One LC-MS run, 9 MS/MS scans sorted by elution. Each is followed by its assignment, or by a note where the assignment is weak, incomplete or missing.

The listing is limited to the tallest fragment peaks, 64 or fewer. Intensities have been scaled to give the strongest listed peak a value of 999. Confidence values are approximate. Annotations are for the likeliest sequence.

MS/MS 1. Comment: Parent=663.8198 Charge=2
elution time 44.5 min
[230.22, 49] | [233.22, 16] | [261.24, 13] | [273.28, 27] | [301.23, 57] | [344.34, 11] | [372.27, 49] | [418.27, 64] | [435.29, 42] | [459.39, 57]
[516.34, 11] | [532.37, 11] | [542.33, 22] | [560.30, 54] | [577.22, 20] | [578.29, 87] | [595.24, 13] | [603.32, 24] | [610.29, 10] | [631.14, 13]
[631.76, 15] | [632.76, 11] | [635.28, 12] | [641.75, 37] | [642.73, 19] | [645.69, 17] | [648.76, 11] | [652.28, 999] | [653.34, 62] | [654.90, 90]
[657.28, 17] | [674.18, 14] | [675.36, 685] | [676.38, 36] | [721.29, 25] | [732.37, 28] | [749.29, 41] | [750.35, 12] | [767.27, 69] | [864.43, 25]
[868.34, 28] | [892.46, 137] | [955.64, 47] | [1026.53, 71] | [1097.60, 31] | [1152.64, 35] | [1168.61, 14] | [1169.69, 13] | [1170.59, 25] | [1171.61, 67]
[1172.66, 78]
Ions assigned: y5+ 652.28 | b5+ 675.36 | b7+ 892.46 | precursor-H2O++ 654.90 | y4-NH3+ 578.29 | y9+ 1026.53 | y6+ 767.27 | y3-NH3+ 418.27 | y5+ isotope 653.34 | b3+ 459.39 | b1+ 301.23 | b4+ 560.30 | b2+ 372.27 | y3+ 435.29 | y6-H2O+ 749.29 | b5+ isotope 676.38 | b9+ 1152.64 | b6+ 732.37 | y7+ 868.34 | a1+ 273.28 | a7+ 864.43 | b4-H2O+ 542.33 | y4-H2O+ 577.22 | y4+ 595.24
Peptide call: (tmt)-AASTN(deam)GC(cam)PYR 99%
Bonds covered: 8 of 9; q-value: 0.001; Protein match: S-adenosyl-L-methionine-dependent methyltransferases superfamily protein (PAPYR_4433, A0ABQ8UN05); Residues whose order the peaks leave open: P8-Y9

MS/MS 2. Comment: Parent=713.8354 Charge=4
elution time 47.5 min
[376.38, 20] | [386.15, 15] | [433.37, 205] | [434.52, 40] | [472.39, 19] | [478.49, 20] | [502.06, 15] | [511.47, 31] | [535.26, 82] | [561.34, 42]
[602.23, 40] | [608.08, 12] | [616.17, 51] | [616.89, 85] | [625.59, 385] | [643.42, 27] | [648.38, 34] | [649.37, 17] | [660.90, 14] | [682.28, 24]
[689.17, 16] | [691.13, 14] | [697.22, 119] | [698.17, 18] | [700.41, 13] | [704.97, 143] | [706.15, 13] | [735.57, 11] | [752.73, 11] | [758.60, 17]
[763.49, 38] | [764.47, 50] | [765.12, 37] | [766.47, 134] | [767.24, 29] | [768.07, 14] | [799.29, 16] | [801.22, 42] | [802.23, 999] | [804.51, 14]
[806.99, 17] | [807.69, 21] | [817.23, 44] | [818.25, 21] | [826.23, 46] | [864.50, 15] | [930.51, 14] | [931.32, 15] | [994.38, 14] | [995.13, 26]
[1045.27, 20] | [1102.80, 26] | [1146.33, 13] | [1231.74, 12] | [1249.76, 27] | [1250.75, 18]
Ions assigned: b13++ 802.23 | y9++ 625.59 | y2+ 433.37 | b12++ 766.47 | b5-H2O+ 764.47 | y3+ 561.34 | y2+ isotope 434.52 | y5+ 763.49 | y4+ 648.38 | b10++ 643.42 | y9+ 1249.76 | b18++ 1102.80 | b17++ 1045.27 | y9+ isotope 1250.75 | y4+ isotope 649.37
Peptide call: (tmt)-TGQEHC(cam)QGTGM(ox)VAPC(cam)QTDSQGK(tmt) selected as M+1 99%
Bonds covered: 7 of 21; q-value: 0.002; Protein match: Tenascin (PAPYR_951, A0ABQ8UT77); Residues whose order the peaks leave open: T1-G10, M11-V12, P14-T17, G21-K22

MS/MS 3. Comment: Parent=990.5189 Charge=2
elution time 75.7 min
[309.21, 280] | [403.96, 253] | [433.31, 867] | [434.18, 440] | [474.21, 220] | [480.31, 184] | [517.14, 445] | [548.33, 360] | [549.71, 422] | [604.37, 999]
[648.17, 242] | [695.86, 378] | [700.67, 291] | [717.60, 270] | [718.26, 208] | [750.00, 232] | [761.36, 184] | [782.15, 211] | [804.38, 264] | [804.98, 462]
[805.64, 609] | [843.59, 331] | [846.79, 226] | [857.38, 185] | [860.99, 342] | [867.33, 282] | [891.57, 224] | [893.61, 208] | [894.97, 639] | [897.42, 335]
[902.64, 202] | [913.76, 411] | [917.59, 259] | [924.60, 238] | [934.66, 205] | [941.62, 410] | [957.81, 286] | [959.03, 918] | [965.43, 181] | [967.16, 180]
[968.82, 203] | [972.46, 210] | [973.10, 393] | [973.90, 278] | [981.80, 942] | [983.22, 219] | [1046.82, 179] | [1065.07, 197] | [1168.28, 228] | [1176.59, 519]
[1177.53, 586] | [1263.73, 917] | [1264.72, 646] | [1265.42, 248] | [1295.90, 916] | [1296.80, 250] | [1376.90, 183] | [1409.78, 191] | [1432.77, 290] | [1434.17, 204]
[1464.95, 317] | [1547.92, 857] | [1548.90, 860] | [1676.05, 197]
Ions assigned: b4+ 604.37 | precursor-H2O++ 981.80 | y10+ 1263.73 | y2+ 433.31 | y10+ isotope 1264.72 | y9+ 1176.59 | y3+ 548.33 | b12+ 1432.77 | b5+ 717.60 | b6+ 804.38 | y7-H2O++ 474.21 | y11+ 1376.90 | y7+ 965.43
Peptide call: (tmt)-SSISISPNSQSDDGK(tmt) 99%
Bonds covered: 6 of 14; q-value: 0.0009; Protein match: Polypyrimidine tract-binding protein 3 (PAPYR_3350, A0ABQ8USK8); Residues whose order the peaks leave open: S1-S4, P7-N8, S9-D12, G14-K15

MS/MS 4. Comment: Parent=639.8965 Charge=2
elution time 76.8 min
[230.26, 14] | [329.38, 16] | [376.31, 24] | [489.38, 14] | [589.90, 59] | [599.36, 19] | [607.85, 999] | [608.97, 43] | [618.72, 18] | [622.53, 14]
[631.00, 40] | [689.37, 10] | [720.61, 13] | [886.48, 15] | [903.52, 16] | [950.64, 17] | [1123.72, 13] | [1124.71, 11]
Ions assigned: precursor-H2O++ 631.00 | y1+ 376.31 | b6+ 903.52 | y2+ 489.38
Peptide call: (tmt)-VNM(ox)SIIK(tmt) 80%; else another sequence or form 20%

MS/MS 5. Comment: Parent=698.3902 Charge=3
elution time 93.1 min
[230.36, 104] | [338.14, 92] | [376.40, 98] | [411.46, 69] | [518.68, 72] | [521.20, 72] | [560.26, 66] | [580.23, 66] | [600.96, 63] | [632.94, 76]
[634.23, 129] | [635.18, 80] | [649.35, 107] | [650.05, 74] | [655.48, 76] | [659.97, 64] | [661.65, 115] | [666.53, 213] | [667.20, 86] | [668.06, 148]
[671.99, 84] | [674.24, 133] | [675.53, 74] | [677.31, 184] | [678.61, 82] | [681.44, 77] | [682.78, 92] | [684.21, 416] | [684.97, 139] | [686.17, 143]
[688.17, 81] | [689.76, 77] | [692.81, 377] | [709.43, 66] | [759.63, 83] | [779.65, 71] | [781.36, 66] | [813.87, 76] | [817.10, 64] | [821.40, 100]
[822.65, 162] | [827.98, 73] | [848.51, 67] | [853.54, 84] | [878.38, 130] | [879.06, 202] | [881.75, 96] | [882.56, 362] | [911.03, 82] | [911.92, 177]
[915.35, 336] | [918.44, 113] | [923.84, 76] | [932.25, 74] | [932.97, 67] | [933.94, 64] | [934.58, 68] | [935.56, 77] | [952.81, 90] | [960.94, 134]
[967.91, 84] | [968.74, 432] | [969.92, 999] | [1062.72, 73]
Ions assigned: b11++ 911.92 | b4+ 674.24 | y5+ 918.44 | b5+ 821.40 | y12++ 881.75 | b7+ 1062.72 | b6+ 934.58 | y7++ 580.23 | b3+ 560.26
Peptide call: (tmt)-TTQNFLQLC(cam)Q(deam)K(tmt)PR 45%; else another sequence or form 55%

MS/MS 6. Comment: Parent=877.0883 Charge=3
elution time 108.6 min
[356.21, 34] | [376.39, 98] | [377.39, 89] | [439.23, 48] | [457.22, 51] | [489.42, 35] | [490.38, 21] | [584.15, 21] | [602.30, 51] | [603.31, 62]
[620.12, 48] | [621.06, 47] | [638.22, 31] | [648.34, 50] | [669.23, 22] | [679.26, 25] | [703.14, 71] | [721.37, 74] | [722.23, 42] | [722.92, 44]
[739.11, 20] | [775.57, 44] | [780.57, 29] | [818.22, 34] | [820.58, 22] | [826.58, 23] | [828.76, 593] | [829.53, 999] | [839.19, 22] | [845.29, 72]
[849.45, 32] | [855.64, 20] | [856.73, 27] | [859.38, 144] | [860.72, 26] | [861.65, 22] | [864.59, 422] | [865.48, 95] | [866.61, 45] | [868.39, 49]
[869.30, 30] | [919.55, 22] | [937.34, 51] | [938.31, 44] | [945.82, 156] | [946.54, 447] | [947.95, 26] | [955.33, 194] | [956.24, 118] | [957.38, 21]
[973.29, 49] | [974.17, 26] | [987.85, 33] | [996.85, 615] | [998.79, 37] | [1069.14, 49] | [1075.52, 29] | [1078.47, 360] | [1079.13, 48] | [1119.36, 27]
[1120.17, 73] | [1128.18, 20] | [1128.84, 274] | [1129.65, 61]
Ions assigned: y15++ 996.85 | y12++ 828.76 | y13++ 864.59 | y16++ 1078.47 | y17++ 1128.84 | b10-H2O+ 955.33 | y14++ 945.82 | b10-H2O+ isotope 956.24 | y1+ 376.39 | b6-H2O+ 457.22 | b10+ 973.29 | b7+ 638.22 | y11++ 780.57 | b10+ isotope 974.17
Peptide call: TGSGATYTYAPPELLEC(cam)MSHSK(tmt) 90%
Bonds covered: 8 of 21; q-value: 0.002; Protein match: Choline transporter-like protein (PAPYR_9666, A0ABQ8U7T5); Residues whose order the peaks leave open: T1-A5, P12-S21

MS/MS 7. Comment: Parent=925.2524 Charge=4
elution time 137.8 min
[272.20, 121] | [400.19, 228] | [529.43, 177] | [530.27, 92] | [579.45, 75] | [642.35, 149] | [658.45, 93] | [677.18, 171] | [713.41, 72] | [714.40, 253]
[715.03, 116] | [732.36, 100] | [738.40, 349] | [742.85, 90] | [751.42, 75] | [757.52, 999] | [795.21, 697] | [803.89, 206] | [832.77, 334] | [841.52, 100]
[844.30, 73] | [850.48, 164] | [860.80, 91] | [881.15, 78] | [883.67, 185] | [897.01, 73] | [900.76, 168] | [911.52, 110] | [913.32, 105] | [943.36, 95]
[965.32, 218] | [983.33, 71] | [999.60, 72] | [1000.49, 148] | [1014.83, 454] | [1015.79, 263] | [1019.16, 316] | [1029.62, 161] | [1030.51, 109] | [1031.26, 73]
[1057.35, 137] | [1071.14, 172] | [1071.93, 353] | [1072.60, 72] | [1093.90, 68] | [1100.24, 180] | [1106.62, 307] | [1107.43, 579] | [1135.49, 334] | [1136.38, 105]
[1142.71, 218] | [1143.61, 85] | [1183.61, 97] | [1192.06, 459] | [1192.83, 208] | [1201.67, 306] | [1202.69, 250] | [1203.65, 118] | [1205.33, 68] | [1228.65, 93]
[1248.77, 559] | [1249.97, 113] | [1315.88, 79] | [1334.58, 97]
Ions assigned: b6+ 757.52 | y22+++ 795.21 | b22++ or y22++ 1192.06 | b18++ 1014.83 | b21++ 1135.49 | b20++ 1106.62 | y11+ 1201.67 | y11+ isotope 1202.69 | y3+ 400.19 | b17++ 965.32 | y4+ 529.43 | b19++ 1071.14 | b16++ 900.76 | y9+ 1029.62 | y5+ 642.35 | y2+ 272.20 | y9+ isotope 1030.51 | y7+ 841.52 | b25++ 1334.58 | b10++ 579.45 | y6+ 713.41 | y29+++ 999.60
Peptide call: (tmt)-AASLQGTSLVVGTDRNEVLAGLLN(deam)GSTQALEQPR selected as M+2 75%; else (tmt)-AASLQGTSLVVGTDRNEVLAGLLNGSTQ(deam)ALEQPR selected as M+2 5%; else another sequence or form 20%
Protein match: 77 kDa echinoderm microtubule-associated protein (PAPYR_3190, A0ABQ8UN04)

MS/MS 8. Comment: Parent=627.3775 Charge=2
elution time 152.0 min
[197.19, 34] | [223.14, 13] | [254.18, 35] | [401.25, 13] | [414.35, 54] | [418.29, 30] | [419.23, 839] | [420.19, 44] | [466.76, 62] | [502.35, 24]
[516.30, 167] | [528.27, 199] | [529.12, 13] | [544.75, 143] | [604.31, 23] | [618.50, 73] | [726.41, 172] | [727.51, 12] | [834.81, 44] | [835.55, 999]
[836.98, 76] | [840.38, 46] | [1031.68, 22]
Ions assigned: b6+ 835.55 | y4+ 419.23 | b3+ 528.27 | y7+ 726.41 | precursor-H2O++ 618.50 | b2+ 414.35 | y8+ 840.38 | y4+ isotope 420.19 | b8+ 1031.68 | y4-H2O+ 401.25 | b3+ isotope 529.12 | y2+ 223.14 | y7+ isotope 727.51
Peptide call: (tmt)-AINPPLPVGF 90%
Bonds covered: 4 of 9; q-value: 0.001; Protein match: EXPERA domain-containing protein (PAPYR_5629, A0ABQ8UPM5); Residues whose order the peaks leave open: A1-I2, P4-L6, P7-V8, G9-F10

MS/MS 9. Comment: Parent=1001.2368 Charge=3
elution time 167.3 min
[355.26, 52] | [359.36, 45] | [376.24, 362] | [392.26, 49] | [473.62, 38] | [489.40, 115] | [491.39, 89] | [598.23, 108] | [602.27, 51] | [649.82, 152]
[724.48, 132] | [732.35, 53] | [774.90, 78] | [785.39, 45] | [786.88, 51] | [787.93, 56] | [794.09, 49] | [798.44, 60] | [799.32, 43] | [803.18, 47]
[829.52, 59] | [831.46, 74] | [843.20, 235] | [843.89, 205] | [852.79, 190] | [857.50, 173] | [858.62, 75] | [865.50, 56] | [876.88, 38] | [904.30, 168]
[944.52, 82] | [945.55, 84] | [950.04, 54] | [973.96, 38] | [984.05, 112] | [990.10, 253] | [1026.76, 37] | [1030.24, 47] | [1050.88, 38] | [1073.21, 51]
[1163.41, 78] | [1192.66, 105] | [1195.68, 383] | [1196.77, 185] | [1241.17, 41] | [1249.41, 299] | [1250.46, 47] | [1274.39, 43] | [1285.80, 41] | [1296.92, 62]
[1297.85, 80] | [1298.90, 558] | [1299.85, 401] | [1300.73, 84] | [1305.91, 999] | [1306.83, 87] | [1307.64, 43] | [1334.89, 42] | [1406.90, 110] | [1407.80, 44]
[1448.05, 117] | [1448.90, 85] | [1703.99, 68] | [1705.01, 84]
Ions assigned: y12+ 1298.90 | y12+ isotope 1299.85 | b9+ 1195.68 | b14++ 852.79 | b9+ isotope 1196.77 | b6+ 857.50 | y17++ 904.30 | y12++ 649.82 | b11+ 1406.90 | b14+ isotope 1705.01 | y8+ 944.52 | b6+ isotope 858.62 | y7+ 831.46 | b14+ 1703.99 | y15++ 798.44 | a6+ 829.52 | y20++ 1073.21 | b13-H2O++ 794.09 | b13++ 803.18 | b1+ 359.36 | b11+ isotope 1407.80 | y9-NH3+ 1026.76
Peptide call: (tmt)-EALENAPQLPNPTVPTGVLPYLALVR 90%
Bonds covered: 8 of 25; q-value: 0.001; Protein match: HECT E3 ubiquitin ligase (PAPYR_11101, A0ABQ8U8Q8); Residues whose order the peaks leave open: A2-A6, P7-L9, P10-N11, P12-T13, P15-V18, P20-R26

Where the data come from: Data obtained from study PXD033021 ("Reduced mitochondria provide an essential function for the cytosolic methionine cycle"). The biological material was derived from Paratrimastix pyriformis. Recorded for this sample: material: cells; tmt channels: differential centrifugation subcellular fractions (LOPIT). Proteolysis was carried out with trypsin. The instrument in this experiment was Orbitrap Fusion; ions were fragmented by CID. The fragment scans are low resolution (about ±0.5 m/z).